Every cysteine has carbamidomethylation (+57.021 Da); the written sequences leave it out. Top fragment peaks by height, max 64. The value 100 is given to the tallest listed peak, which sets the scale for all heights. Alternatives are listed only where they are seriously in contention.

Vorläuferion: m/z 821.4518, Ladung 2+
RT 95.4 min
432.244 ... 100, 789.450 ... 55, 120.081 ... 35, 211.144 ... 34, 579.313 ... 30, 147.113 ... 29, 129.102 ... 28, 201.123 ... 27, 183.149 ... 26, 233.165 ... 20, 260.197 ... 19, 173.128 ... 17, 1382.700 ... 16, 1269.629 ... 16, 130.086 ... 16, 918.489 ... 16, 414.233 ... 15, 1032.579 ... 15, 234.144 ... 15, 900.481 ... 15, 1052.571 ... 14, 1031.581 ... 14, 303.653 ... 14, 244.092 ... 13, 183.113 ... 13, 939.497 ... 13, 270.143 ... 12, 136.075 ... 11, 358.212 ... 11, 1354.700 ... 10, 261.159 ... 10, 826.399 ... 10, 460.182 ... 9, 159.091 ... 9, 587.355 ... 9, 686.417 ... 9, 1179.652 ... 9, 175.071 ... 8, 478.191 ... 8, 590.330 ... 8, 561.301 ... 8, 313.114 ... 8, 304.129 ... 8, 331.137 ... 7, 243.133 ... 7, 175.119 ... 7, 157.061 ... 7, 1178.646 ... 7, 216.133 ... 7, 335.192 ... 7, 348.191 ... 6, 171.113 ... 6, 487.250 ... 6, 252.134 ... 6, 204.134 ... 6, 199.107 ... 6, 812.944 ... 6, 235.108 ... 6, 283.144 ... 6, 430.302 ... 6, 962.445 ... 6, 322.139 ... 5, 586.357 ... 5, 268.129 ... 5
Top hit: NPTRVEEIICGLIK
Reliability: secure
Elemental formula: C71H124N20O22S
Calculated monoisotopic mass: 1640.8920 Da
Precursor mass error: -1.8 ppm
Share of listed intensity explained: 20%
Source protein: Cytosolic 5'-nucleotidase 3A (NT5C3A, Q9H0P0)
Residues: 64-77
Species: Homo sapiens
Precursor neutral mass: 1640.889 Da
Order not shown by the fragments: N1-E7
What each peak is: 147.113 y1; 260.197 y2; 430.302 y4; 590.330 y5; 826.399 b7; 939.497 b8; 1052.571 b9; 1269.629 b11; 1382.700 b12; 129.102 y1-H2O; 130.086 y1-NH3; 812.944 precursor-NH3^2+

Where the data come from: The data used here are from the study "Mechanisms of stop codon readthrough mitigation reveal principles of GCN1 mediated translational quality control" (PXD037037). The study's record names Caenorhabditis elegans and Homo sapiens. Protease: trypsin. Fragmentation: HCD; instrument: Q Exactive HF.